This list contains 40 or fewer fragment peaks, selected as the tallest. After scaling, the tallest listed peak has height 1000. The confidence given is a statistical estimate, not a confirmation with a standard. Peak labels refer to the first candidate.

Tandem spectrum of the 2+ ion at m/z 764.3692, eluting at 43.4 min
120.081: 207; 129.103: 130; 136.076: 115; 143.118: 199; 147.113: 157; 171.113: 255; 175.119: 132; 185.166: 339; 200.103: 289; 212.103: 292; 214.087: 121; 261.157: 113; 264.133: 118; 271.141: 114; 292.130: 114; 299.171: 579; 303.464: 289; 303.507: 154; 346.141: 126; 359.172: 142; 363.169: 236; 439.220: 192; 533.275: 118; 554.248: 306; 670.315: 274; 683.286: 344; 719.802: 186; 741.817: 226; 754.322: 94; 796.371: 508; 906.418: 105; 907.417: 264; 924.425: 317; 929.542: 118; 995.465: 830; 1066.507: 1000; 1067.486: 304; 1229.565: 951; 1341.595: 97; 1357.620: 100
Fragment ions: 147.113: y1, 439.220: y3, 554.248: y4, 683.286: y5, 796.371: y6, 924.425: y7, 995.465: y8, 1066.507: y9, 1229.565: y10, 1357.620: y11, 171.113: b2, 299.171: b3, 533.275: b5, 129.103: y1-H2O, 906.418: y7-H2O, 907.417: y7-NH3, 670.315: y11-H2O²⁺, 143.118: a2, 200.103: int AQ, 264.133: int QY-CO, 271.141: int AAQ, 292.130: int QY, 363.169: int AQY, 136.076: Imm-Y
Leading candidate: VAQYAAQLEDYEK
Confidence: 99%
Explained intensity: 72%
Cleavages seen: 10 of 12
Source protein: Alpha-soluble NSF attachment protein (alphaSnap, Q23983)
Protein positions: 166-178
Protein's organism: Drosophila melanogaster
Observed mass: 1526.724 Da
Order taken from the database: V1-A2, Y11-E12

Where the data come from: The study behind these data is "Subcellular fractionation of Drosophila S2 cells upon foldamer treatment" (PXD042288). The sample is from Drosophila melanogaster. Sample conditions: material: cultured cells; medium: Schneider's Drosophila medium; time: 48 h. The proteins had been digested by trypsin. The peptide ions were fragmented by HCD; the mass spectrometer was Q Exactive HF.